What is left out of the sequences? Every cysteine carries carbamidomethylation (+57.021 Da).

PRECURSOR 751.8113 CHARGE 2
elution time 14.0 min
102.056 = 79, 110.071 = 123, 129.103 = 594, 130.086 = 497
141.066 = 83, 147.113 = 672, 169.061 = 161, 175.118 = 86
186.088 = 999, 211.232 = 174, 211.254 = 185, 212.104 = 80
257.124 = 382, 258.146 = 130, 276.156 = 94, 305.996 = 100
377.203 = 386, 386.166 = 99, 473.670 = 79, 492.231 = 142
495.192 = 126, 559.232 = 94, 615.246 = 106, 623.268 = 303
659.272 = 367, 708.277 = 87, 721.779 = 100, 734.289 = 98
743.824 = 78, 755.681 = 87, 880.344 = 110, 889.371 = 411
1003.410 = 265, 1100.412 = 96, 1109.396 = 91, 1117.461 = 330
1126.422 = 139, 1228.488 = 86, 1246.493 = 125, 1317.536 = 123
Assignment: ANAENNHEMDTEK
Estimated confidence: 99%
Chemical formula: C58H91N19O26S | Matched intensity: 85% | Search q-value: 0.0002 | From protein: Large ribosomal subunit protein uL22 (rplV, Q18CG1) | Location: 56-68 | Stretches of unproven order: A1-N2, H7-E8
What each peak is:
m/z 186.09: b2
m/z 147.11: y1
m/z 129.10: y1-H2O
m/z 130.09: y1-NH3
m/z 889.37: y7
m/z 377.20: y3
m/z 257.12: b3
m/z 659.27: y11++
m/z 1117.46: y9
m/z 623.27: y5
m/z 1003.41: y8
m/z 169.06: b2-NH3
m/z 492.23: y4
m/z 1126.42: b10
m/z 258.15: y2-H2O
m/z 495.19: int(ENNH)
m/z 1246.49: y10
m/z 1317.54: y11
m/z 110.07: immonium H
m/z 880.34: b8
m/z 615.25: y10-NH3++
m/z 386.17: b4
m/z 734.29: b7-NH3
m/z 276.16: y2
m/z 559.23: y9++
m/z 1109.40: b10-NH3
m/z 1228.49: y10-H2O
m/z 102.06: immonium E

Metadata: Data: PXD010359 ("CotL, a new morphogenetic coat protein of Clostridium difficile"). The sample under study is from Clostridioides difficile 630. Experimental condition: strain: 630; material: spores; extract: total spore proteins, urea 8 M. Digested with trypsin. Acquisition details: instrument Q Exactive HF, fragmentation HCD.